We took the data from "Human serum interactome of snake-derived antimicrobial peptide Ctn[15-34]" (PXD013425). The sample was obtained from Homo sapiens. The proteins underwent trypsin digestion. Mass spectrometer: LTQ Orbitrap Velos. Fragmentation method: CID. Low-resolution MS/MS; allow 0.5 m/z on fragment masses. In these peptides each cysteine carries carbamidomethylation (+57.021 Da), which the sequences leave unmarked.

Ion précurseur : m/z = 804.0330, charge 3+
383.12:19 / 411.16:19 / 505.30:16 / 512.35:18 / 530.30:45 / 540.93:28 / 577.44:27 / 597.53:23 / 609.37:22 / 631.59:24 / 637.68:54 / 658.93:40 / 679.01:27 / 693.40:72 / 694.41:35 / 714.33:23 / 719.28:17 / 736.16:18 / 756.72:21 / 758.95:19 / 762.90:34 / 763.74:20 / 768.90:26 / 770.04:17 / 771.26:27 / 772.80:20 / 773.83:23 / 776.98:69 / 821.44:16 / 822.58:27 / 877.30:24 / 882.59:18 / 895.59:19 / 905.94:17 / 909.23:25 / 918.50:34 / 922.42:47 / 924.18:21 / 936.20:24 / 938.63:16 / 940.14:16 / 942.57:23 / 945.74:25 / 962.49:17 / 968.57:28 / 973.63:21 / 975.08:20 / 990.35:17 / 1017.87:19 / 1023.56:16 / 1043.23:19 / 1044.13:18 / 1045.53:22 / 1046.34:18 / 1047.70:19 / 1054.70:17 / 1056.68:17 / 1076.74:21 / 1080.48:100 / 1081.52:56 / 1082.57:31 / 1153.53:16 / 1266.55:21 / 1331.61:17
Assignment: AYSDM[Oxidation]REANYIGSDKYFHAR (prob. 0.99)
Mods: oxidation on M5
Calculated monoisotopic mass: 2409.0808 Da
Precursor error: -1.5 ppm
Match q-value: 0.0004
Precursor neutral mass: 2409.077 Da
Fragment annotation: 383.12 -> y3, 512.35 -> y8(2+) or y4-H2O, 530.30 -> y4, 540.93 -> y9(2+), 597.53 -> y10(2+), 609.37 -> b10(2+), 658.93 -> y16(3+), 679.01 -> y11(2+), 693.40 -> y5, 736.16 -> y12(2+), 771.26 -> y13(2+), 821.44 -> y6, 922.42 -> b8-H2O, 1023.56 -> y8, 1080.48 -> y9, 1081.52 -> y9 13C